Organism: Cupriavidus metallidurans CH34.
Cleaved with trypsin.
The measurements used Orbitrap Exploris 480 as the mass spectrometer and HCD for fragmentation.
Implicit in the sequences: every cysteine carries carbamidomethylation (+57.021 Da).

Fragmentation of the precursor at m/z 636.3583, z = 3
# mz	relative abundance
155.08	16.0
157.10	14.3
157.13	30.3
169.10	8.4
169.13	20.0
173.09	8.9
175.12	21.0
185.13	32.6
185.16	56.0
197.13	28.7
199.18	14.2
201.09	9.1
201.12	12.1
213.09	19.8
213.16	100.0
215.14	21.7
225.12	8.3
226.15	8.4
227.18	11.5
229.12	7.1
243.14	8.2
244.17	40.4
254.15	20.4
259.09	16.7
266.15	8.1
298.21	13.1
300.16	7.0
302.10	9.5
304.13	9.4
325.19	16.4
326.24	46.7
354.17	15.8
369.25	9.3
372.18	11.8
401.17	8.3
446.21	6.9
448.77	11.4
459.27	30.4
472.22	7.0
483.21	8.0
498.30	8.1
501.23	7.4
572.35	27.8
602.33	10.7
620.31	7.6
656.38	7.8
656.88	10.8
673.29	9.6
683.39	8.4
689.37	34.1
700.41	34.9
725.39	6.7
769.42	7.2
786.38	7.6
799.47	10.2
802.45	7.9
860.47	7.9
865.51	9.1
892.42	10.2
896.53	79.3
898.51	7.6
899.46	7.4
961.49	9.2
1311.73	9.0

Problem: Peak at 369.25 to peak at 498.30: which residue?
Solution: The gap comes to 129.05. The residue that fits is glutamate (E), residue mass 129.04.

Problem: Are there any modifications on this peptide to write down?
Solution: No, there is none to report.

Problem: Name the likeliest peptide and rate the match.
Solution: AIIAEVGDEIPVQLGGGIR [99%]

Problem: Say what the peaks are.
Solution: 896.53 = y9; 700.41 = y7; 185.13 = b2; 459.27 = y5; 157.13 = a2; 572.35 = y6; 175.12 = y1; 325.19 = internal PVQ; 298.21 = b3; 448.77 = y9^2; 799.47 = y8; 302.10 = internal GDE; 369.25 = b4; 683.39 = y7-17; 498.30 = b5; 769.42 = b8; 300.16 = internal AEV

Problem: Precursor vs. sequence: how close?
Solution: Taking 636.3581 as the calculated m/z, the error equals +0.4 ppm.

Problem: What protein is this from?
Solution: 1-(5-phosphoribosyl)-5-[(5-phosphoribosylamino)methylideneamino] imidazole-4-carboxamide isomerase (hisA, Q1LIB1), residues 68 to 86.

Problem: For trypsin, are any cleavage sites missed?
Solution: No missed cleavages.